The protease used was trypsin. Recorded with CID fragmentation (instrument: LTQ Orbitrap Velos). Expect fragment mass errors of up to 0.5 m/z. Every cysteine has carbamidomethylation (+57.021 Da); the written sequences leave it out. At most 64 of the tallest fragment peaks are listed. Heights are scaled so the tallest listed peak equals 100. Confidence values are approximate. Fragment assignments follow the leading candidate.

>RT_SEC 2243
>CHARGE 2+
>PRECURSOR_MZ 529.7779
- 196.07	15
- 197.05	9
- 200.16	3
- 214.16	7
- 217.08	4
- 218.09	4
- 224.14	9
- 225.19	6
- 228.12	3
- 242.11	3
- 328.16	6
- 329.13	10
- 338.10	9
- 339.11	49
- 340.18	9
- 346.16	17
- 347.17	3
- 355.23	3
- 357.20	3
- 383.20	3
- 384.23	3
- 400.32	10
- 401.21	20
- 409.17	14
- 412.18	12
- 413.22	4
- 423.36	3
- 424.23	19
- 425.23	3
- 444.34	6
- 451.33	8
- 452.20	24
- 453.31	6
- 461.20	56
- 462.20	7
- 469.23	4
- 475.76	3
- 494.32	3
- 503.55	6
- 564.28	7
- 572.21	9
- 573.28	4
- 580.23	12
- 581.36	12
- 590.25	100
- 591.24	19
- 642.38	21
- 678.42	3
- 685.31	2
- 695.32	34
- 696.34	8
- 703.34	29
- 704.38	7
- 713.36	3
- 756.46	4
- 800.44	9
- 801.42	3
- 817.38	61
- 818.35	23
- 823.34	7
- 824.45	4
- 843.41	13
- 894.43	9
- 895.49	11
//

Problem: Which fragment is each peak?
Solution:
218.09  y2 +AK
346.16  y3 +Q
461.20  y4 +D
590.25  y5 +E
703.34  y6 +L
817.38  y7 +N
409.17  y7²⁺
242.11  b2 +QI
469.23  b4 +NL
713.36  b6 +ED
200.16  y2-H2O
329.13  y3-NH3
572.21  y5-H2O
400.32  y7-H2O²⁺
224.14  b2-H2O
338.10  b3-H2O
339.11  b3-NH3
451.33  b4-H2O
452.20  b4-NH3
580.23  b5-H2O
581.36  b5-NH3
695.32  b6-H2O
823.34  b7-H2O
894.43  b8-H2O
895.49  b8-NH3
214.16  a2
453.31  b4-NH3 M+1
462.20  y4 M+1
591.24  y5 M+1
704.38  y6 M+1
818.35  y7 M+1

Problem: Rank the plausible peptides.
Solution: {"QINLEDQAK": "99%"}

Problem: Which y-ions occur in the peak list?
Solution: y2, y3, y4, y5, y6 and y7.